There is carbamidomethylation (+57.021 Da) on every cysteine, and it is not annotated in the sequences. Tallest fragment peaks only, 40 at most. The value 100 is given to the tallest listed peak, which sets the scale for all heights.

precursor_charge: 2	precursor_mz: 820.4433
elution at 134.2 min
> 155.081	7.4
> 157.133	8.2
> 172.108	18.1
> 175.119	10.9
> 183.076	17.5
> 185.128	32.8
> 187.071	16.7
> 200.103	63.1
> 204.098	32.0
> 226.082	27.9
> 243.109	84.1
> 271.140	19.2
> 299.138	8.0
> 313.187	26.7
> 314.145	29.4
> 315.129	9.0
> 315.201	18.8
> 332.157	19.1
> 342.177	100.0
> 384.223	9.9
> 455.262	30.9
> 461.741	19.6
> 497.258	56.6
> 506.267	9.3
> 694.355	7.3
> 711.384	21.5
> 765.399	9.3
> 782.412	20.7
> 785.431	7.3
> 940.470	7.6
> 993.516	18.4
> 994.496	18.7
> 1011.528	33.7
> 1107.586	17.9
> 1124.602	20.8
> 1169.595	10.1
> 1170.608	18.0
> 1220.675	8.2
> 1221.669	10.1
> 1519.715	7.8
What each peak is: int(AI-CO) at 157.133, int(QA-CO) at 172.108, int(AI) at 185.128, y2-NH3 at 187.071, int(QA) at 200.103, y2 at 204.098, b2-NH3 at 226.082, b2 at 243.109, int(AQA) at 271.140, int(LAQ) at 313.187, y3-H2O at 314.145, y3-NH3 at 315.129, y3 at 332.157, b3 at 342.177, int(LAQA) at 384.223, b4 at 455.262, b6-NH3 at 694.355, b6 at 711.384, b7-NH3 at 765.399, b7 at 782.412, b9 at 940.470, b10-H2O at 993.516, b10-NH3 at 994.496, b10 at 1011.528, b11-NH3 at 1107.586, b11 at 1124.602, b12-NH3 at 1220.675, b12-NH3 iso1 at 1221.669
Leading candidate: NQVLQQAGTAILAQAN
Estimated probability: 0.99
Modified residues: none | Molecular formula: C69H118N22O24 | Mass error: +1.9 ppm | Explained intensity: 79% | Backbone bonds with an ion: 10 of 15 | Observed mass: 1638.872 Da | Cleavage: one end was not made by the enzyme | Order taken from the database: N1-Q2, G8-T9, L12-A13, A15-N16

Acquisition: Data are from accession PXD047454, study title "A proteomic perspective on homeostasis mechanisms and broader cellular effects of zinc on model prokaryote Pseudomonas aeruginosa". Organism of origin: Pseudomonas aeruginosa PAO1. Conditions of this sample: material: cells; medium: M9 minimal medium; time: 16 h (mid-log phase). The protease here was trypsin. Data were collected on Q Exactive.